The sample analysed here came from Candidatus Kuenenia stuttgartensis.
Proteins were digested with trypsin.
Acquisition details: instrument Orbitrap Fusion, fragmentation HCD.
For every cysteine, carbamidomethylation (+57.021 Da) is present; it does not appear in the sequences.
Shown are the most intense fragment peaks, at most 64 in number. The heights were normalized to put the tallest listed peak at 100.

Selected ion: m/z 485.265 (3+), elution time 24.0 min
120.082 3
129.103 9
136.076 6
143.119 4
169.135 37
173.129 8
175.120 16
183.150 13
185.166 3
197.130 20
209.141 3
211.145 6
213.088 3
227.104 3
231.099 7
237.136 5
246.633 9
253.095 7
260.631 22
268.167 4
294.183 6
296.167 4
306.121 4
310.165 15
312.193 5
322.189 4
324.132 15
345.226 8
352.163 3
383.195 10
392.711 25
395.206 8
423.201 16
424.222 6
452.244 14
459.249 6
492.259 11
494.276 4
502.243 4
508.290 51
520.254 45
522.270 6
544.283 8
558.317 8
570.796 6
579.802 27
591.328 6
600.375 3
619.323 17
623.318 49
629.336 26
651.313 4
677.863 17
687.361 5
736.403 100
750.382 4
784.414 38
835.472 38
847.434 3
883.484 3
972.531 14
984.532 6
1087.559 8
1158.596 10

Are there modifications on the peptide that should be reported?
No.

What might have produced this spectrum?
{"VPVADHVLDYAVR": 0.99}

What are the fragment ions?
136.076 -> immonium Y, 169.135 -> a2, 175.120 -> y1, 197.130 -> b2, 209.141 -> HV-CO internal, 237.136 -> HV internal, 253.095 -> DH internal, 268.167 -> PVA internal, 310.165 -> b6²⁺, 324.132 -> ADH internal, 345.226 -> y3, 352.163 -> DHV internal, 383.195 -> PVAD internal, 423.201 -> VADH internal, 452.244 -> y12³⁺, 508.290 -> y4, 520.254 -> PVADH internal, 544.283 -> y9²⁺, 570.796 -> y10-H2O²⁺, 579.802 -> y10²⁺, 591.328 -> a6, 619.323 -> b6, 623.318 -> y5, 629.336 -> y11²⁺, 677.863 -> y12²⁺, 736.403 -> y6, 835.472 -> y7, 972.531 -> y8, 1087.559 -> y9, 1158.596 -> y10
Looks chimeric with: EEPLTVPEVHFR, 3+, precursor 484.92. Ions: 322.189 -> y2, 459.249 -> y3, 558.317 -> y4, 687.361 -> y5, 784.414 -> y6, 883.484 -> y7, 984.532 -> y8